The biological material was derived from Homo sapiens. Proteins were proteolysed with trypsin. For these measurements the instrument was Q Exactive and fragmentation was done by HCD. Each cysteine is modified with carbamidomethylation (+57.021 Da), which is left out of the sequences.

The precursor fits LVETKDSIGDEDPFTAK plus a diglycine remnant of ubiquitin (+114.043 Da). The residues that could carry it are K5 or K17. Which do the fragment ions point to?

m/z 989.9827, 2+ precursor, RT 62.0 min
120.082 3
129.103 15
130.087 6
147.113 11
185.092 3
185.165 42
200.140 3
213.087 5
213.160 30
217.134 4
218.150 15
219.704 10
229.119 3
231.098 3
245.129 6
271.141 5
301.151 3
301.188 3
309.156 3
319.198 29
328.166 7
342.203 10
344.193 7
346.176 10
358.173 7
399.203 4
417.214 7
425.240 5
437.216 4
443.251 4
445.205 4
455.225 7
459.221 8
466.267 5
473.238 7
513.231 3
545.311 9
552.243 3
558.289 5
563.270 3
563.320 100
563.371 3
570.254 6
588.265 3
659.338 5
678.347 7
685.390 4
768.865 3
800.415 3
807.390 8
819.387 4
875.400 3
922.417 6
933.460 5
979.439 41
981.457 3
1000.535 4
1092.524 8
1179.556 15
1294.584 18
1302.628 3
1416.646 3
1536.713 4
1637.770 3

The peptide is LVETK(+114.04)DSIGDEDPFTAK, with the modification on K5. ion(s): y3 at 319.198, y5 at 563.320 and y9 at 979.439 | fits: K5 | does not fit: K17.

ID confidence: 99%
Ion assignments:
immonium F	120.08
y1-H2O	129.10
y1-NH3	130.09
y1	147.11
int(DP-CO)	185.09
a2	185.17
y2-H2O	200.14
int(DP)	213.09
b2	213.16
int(PF-CO)	217.13
y2	218.15
int(VE)	229.12
int(ET)	231.10
int(PF)	245.13
y3-H2O	301.19
y3	319.20
int(PFT-H2O)	328.17
b3	342.20
int(TK(+114.04))	344.19
int(PFT)	346.18
int(K(+114.04)D)	358.17
int(PFTA)	417.21
b4-H2O	425.24
b4	443.25
int(K(+114.04)DS)	445.21
int(ETK(+114.04)-H2O)	455.23
int(TK(+114.04)D)	459.22
y4	466.27
int(ETK(+114.04))	473.24
y5-H2O	545.31
int(K(+114.04)DSI)	558.29
y5	563.32
int(ETK(+114.04)D)	588.27
y6	678.35
b5	685.39
y13++	768.87
b6	800.42
y7	807.39
y14++	819.39
y15-NH3++	875.40
y8	922.42
y9	979.44
b8	1000.54
y10	1092.52
y11	1179.56
y12	1294.58
b12	1416.65
y13	1536.71
y14	1637.77